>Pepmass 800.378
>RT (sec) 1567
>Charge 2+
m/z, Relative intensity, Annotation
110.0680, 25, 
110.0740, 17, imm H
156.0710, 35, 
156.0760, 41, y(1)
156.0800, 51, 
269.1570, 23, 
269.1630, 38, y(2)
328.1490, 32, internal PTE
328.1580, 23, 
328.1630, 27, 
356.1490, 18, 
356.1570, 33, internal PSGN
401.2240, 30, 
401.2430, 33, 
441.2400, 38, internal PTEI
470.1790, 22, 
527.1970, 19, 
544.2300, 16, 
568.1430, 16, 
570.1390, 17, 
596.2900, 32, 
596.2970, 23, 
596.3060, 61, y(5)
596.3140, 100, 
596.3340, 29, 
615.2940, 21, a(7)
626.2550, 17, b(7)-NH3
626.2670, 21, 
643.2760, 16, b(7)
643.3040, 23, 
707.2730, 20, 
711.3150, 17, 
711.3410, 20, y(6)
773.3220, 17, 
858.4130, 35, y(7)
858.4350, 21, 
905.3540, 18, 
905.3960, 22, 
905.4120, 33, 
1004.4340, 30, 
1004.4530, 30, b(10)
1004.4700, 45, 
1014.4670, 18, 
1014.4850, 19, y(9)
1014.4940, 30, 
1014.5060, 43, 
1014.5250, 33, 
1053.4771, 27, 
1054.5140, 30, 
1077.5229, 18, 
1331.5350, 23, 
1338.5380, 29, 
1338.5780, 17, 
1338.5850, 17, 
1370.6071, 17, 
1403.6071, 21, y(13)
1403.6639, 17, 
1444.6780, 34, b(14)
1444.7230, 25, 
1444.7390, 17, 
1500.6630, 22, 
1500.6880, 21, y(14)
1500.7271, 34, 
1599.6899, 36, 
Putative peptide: VPSGNMGVFDPTEIH (near certain, 99%)
Intensity explained: 28% | Bond coverage: 9 of 14 | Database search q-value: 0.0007 | Protein: Protein cornichon homolog 4 (CNIH4, Q9P003) | Protein's organism: Homo sapiens | Observed mass: 1598.741 Da

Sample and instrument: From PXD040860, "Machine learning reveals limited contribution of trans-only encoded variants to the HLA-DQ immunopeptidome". Organism of origin: Homo sapiens. Experimental condition: run type: fraction series; strain: IHW09063; material: HLA-homozygous B lymphoblastoid cells; medium: RPMI with 15% fetal bovine serum and sodium pyruvate; extract: HLA-DQ-bound peptides (SPVL3 antibody affinity eluate); fraction: RP-HPLC fraction 21. Measurement was carried out with no protease digestion. MS/MS acquired on TripleTOF 5600.